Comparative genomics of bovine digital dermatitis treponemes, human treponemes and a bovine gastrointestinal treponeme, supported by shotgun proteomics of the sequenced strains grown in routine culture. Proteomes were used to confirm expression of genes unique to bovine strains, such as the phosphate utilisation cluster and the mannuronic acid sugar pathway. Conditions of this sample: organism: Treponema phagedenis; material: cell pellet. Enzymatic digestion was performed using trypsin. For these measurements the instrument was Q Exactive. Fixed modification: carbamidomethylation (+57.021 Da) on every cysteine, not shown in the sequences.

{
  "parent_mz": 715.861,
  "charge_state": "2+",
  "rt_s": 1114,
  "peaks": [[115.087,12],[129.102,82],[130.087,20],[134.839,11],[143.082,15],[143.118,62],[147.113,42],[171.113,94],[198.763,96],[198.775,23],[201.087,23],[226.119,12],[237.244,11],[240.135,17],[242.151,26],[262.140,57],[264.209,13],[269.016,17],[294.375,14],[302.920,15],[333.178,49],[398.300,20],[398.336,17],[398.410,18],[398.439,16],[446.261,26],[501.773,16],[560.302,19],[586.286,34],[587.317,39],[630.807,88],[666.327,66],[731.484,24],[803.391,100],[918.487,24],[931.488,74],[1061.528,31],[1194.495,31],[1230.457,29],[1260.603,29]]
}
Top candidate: VAAEEKDQNLADK
P(correct): 99%
Backbone bonds with an ion: 10 of 12 | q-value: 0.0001 | Protein match: Lipoprotein (FUT82_08365, A0AAE6M7M4) | Residues: 85-97 | Residues the ladder does not order: D7-Q8
Interpreted peaks: 115.087 [internal AA-CO], 129.102 [y1-H2O], 130.087 [y1-NH3], 143.082 [internal AA], 143.118 [a2], 147.113 [y1], 171.113 [b2], 201.087 [internal AE], 242.151 [b3], 262.140 [y2], 333.178 [y3], 446.261 [y4], 560.302 [y5], 586.286 [y10-H2O++], 630.807 [y11++], 666.327 [y12++], 803.391 [y7], 931.488 [y8], 1260.603 [y11]